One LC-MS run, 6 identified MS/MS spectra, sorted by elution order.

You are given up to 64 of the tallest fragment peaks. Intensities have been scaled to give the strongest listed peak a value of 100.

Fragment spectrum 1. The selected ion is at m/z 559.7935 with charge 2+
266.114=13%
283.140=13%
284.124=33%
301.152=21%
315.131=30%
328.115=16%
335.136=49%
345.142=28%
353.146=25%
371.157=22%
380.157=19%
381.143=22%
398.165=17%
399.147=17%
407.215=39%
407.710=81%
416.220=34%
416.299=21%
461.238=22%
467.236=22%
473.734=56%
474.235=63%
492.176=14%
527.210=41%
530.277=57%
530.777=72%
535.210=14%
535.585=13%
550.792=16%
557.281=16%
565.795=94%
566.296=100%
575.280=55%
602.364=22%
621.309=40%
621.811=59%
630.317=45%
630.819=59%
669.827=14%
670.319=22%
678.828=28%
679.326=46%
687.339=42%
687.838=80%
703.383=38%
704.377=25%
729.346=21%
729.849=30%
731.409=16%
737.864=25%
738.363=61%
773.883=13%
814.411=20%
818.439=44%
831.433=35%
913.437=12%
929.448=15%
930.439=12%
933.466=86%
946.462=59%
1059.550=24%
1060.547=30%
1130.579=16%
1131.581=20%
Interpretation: GKDSEADKLR
ID confidence: 90%
Modified residues: none
Chemical formula: C45H79N15O18
Precursor mass error: -0.3 ppm
Explained peaks: 283.140 b3-H2O+, 284.124 b3-NH3+, 301.152 b3+, 371.157 b4-NH3+, 416.299 y3+, 467.236 y8++, 550.792 parent-H2O++, 602.364 y5+, 731.409 y6+, 818.439 y7+, 933.466 y8+
Likely co-fragmented peptide: EATNEALDQKNNEAK (3+, m/z 558.94): 461.238 y4+, 575.280 y5+, 729.346 b7+, 831.433 y7+, 946.462 y8+, 1059.550 y9+, 1130.579 y10+

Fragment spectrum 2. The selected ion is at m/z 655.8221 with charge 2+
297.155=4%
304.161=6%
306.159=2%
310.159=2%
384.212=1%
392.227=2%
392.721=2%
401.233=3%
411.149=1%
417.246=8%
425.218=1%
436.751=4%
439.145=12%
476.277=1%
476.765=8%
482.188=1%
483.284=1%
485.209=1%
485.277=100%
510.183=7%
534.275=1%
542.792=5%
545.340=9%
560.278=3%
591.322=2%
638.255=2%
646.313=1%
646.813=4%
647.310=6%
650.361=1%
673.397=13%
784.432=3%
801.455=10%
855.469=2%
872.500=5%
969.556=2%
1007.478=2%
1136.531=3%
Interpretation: (pyro)-QDDPAQQKLER
ID confidence: 99%
Modified residues: cyclisation to pyroglutamate on the N-terminus
Chemical formula: C54H87N17O21
Precursor mass error: +2.6 ppm
Explained peaks: 297.155 internal PAQ, 304.161 y2+, 392.227 y6-H2O++, 392.721 y6-NH3++, 401.233 y6++, 411.149 a4+, 417.246 y3+, 436.751 y7++, 439.145 b4+, 476.277 y8-H2O++, 476.765 y8-NH3++, 482.188 a5+, 485.277 y8++, 510.183 b5+, 534.275 y9-NH3++, 542.792 y9++, 545.340 y4+, 646.813 parent-H2O++, 647.310 parent-NH3++, 673.397 y5+, 784.432 y6-NH3+, 801.455 y6+, 855.469 y7-NH3+, 872.500 y7+, 969.556 y8+, 1007.478 b9+, 1136.531 b10+

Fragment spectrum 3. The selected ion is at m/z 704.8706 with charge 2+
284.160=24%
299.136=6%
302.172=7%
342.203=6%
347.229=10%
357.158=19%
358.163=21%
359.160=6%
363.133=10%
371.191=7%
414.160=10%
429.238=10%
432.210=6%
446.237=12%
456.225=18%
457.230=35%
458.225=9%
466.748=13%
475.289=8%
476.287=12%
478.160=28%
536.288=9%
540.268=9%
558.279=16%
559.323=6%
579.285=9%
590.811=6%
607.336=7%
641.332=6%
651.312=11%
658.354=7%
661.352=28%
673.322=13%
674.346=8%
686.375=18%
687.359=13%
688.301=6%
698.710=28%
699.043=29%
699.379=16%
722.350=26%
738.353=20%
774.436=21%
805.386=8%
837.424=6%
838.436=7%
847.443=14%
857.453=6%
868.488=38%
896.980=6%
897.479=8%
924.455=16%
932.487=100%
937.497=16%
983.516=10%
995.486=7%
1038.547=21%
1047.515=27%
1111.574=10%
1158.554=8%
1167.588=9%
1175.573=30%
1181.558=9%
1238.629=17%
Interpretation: AVAETYLGQEVTK
ID confidence: 90%
Modified residues: none
Chemical formula: C62H101N15O22
Precursor mass error: +1.5 ppm
Explained peaks: 347.229 y3+, 371.191 b4+, 661.352 y6+, 774.436 y7+, 937.497 y8+, 1038.547 y9+, 1167.588 y10+, 1238.629 y11+
Likely co-fragmented peptide: SM(ox)QDPIADM(ox)LTR (2+, m/z 705.32): 363.133 b3+, 478.160 b4+, 536.288 y4+, 651.312 y5+, 688.301 b6+, 722.350 y6+, 932.487 y8+, 1047.515 y9+, 1175.573 y10+

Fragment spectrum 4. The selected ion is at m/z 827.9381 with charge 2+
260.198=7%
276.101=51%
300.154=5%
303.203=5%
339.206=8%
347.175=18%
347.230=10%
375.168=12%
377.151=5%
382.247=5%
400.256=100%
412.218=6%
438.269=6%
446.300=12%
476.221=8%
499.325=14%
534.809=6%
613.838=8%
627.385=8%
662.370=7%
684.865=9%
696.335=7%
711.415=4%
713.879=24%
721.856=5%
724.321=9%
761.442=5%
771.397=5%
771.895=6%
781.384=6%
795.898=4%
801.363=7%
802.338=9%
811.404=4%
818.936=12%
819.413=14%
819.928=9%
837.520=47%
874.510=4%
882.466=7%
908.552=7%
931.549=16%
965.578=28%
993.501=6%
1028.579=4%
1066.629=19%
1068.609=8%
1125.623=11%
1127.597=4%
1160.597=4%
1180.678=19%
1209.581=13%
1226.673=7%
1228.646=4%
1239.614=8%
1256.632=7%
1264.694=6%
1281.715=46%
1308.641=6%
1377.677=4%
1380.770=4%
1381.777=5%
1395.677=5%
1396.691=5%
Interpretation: IDAETGHGLVTDVSLK
ID confidence: 99%
Modified residues: none
Chemical formula: C71H119N19O26
Precursor mass error: +2.6 ppm
Explained peaks: 260.198 y2+, 300.154 b3+, 347.230 y3+, 446.300 y4+, 534.809 y10++, 613.838 y12++, 662.370 y6+, 696.335 a7+, 713.879 y14++, 724.321 b7+, 761.442 y7+, 771.397 y15++, 771.895 y15++ 13C, 818.936 parent-H2O++, 819.413 parent-NH3++, 874.510 y8+, 931.549 y9+, 993.501 b10+, 1068.609 y10+, 1125.623 y11+, 1209.581 b12+, 1226.673 y12+, 1308.641 b13+, 1377.677 b14-H2O+, 1395.677 b14+, 1396.691 b14+ 13C
Likely co-fragmented peptide: GM(ox)AVTNTGAPIQVPVGK (2+, m/z 828.44): 276.101 b3+, 303.203 y3+, 375.168 b4+, 400.256 y4+, 476.221 b5+, 499.325 y5+, 627.385 y6+, 837.520 y8+, 908.552 y9+, 965.578 y10+, 1066.629 y11+, 1180.678 y12+, 1256.632 b13+, 1281.715 y13+

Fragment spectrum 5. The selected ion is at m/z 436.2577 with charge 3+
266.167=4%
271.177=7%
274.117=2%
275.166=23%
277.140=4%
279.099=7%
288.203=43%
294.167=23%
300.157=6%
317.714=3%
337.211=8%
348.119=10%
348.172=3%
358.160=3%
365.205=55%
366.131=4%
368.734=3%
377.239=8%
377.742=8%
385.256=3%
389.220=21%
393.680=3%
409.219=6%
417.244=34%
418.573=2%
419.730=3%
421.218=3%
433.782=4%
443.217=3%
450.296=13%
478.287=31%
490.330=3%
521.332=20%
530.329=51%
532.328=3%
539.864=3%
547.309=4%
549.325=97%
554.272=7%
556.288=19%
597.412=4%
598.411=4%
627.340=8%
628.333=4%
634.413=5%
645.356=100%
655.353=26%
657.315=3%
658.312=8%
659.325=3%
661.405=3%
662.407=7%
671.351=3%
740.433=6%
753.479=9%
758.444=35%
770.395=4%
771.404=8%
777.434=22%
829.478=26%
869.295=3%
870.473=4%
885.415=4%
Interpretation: RHALALDLELR
ID confidence: 99%
Modified residues: none
Chemical formula: C57H99N19O16
Precursor mass error: -0.3 ppm
Explained peaks: 271.177 y2-NH3+, 275.166 b5++, 277.140 b2-NH3+, 288.203 y2+, 294.167 b2+, 300.157 internal ALD, 337.211 a3+, 358.160 internal DLE, 365.205 b3+, 389.220 b7++, 417.244 y3+, 450.296 a4+, 478.287 b4+, 521.332 a5+, 530.329 y4+, 549.325 b5+, 627.340 y5-H2O+, 628.333 y5-NH3+, 634.413 a6+, 645.356 y5+, 662.407 b6+, 740.433 y6-H2O+, 758.444 y6+, 777.434 b7+, 829.478 y7+

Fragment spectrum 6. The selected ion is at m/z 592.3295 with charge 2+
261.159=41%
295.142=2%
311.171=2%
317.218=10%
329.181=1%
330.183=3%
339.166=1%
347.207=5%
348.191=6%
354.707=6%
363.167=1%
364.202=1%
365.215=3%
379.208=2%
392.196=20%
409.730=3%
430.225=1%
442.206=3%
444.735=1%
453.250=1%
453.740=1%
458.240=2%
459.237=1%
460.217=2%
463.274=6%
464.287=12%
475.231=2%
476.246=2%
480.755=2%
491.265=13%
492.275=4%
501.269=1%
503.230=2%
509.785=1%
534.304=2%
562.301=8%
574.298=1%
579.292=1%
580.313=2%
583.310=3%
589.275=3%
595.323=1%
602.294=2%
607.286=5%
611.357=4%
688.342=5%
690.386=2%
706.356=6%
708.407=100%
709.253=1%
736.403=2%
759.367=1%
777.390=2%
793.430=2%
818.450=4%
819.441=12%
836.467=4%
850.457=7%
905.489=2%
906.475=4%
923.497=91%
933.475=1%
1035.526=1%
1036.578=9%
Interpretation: FLSQPFFVAK
ID confidence: 99%
Modified residues: none
Chemical formula: C60H86N12O13
Precursor mass error: +0.6 ppm
Explained peaks: 261.159 b2+, 295.142 internal FF, 311.171 internal LSQ-H2O, 317.218 y3+, 329.181 internal LSQ, 330.183 b3-H2O+, 348.191 b3+, 354.707 y6++, 392.196 internal PFF, 453.250 y8-H2O++, 453.740 y8-NH3++, 458.240 b4-H2O+, 460.217 internal SQPF, 464.287 y4+, 476.246 b4+, 491.265 internal PFFV, 509.785 y9-H2O++, 562.301 internal PFFVA, 611.357 y5+, 708.407 y6+, 819.441 y7-NH3+, 836.467 y7+, 905.489 y8-H2O+, 906.475 y8-NH3+, 923.497 y8+, 1036.578 y9+

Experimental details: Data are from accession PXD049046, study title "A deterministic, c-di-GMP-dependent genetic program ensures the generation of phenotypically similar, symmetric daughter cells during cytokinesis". Sample from Myxococcus xanthus. Sample conditions: material: cells; treatment: biotin 100 µM and cephalexin 35 µg/ml; time: 4 h; medium: 1% CTT liquid medium; extract: streptavidin enrichment of biotinylated proteins, on-bead tryptic digest. Proteolytic enzyme: trypsin. MS/MS on Orbitrap Exploris 480, fragmentation by HCD.